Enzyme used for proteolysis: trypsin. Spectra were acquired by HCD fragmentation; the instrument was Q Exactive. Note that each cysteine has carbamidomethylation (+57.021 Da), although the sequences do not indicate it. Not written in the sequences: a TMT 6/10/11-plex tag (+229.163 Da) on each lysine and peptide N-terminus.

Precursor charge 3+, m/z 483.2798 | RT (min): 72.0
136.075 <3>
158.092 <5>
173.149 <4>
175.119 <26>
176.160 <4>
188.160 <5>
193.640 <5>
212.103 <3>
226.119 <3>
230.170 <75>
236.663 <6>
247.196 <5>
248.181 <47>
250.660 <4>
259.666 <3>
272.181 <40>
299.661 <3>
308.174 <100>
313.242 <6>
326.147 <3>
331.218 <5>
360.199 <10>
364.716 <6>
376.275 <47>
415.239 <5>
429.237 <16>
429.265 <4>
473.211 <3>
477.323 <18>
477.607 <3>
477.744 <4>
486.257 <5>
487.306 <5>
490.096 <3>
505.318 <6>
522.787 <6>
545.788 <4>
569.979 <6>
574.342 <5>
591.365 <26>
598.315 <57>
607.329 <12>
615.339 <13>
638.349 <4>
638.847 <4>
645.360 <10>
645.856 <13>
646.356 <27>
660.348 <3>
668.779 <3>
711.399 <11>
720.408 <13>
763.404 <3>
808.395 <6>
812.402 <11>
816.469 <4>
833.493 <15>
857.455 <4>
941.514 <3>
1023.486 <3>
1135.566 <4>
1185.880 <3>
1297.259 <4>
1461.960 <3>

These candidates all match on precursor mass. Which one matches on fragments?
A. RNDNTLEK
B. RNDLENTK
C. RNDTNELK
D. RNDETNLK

Which one? B, RNDLENTK.

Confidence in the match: 99%
Explained peaks: b3 2+ = 308.17, intact tag = 230.17, b3-NH3 = 598.32, y1 = 376.28, y3 = 591.37, y2 = 477.32, b5 2+ = 429.24, y5 = 833.49, b3 = 615.34, y4 = 720.41, b4-NH3 = 711.40, b4 2+ = 364.72, y3-NH3 = 574.34, b6 2+ = 486.26, b1 2+ = 193.64, b6-NH3 2+ = 477.74, y5-NH3 = 816.47, b2 2+ = 250.66, b3-NH3 2+ = 299.66, precursor-NH3 3+ = 477.61